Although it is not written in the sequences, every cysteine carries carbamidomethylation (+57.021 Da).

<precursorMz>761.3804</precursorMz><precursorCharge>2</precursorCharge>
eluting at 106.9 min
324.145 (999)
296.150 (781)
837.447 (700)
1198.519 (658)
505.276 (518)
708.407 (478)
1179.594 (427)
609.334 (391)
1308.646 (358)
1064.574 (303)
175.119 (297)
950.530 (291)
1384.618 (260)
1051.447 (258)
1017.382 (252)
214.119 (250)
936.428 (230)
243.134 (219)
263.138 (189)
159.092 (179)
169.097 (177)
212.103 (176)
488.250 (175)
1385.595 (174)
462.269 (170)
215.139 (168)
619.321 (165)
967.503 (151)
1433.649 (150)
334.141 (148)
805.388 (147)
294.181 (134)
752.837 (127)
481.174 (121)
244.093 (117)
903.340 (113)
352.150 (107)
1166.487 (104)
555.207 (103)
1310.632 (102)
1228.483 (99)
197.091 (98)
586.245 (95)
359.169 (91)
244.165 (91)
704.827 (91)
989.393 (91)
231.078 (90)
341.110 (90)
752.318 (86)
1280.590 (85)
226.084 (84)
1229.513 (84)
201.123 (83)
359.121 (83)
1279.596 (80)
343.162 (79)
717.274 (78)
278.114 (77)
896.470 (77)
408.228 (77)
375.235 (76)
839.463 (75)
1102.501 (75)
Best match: VNEDNLEVFSTVR, confident, 99%
Molecular formula: C65H104N18O24; Theoretical neutral mass: 1520.7471 Da; Matched intensity: 33%; Cleavages seen: 10 of 12; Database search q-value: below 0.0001; Protein's organism: Aquifex aeolicus
Annotation:
mz,ion
175.119,y1 +R
375.235,y3 +TV
462.269,y4 +S
609.334,y5 +F
708.407,y6 +V
837.447,y7 +E
950.530,y8 +L
1064.574,y9 +N
1179.594,y10 +D
1308.646,y11 +E
214.119,b2 +VN
343.162,b3 +E
197.091,b2-NH3
555.207,b5-NH3
341.110,int NED-H2O
359.121,int NED
Likely also present: HWFDMGENPNFK/2 at m/z 761.33, with y2 294.181, b2 324.145, y3 408.228, y4 505.276, b4 586.245, y5 619.321, y7 805.388, b7 903.340, y8 936.428, y9 1051.447, y10 1198.519, b10 1228.483

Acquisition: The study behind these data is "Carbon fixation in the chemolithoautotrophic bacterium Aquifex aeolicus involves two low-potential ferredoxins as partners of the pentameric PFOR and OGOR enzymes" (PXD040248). In terms of species, the sample is from Aquifex aeolicus. Conditions of this sample: strain: VF5; material: cells; medium: SME mineral medium with thiosulfate under H2/CO2; time: late exponential phase; extract: total protein extract (5% SDS), S-Trap digestion. Proteolysis: trypsin. Fragmentation was carried out by HCD, with Q Exactive as the instrument.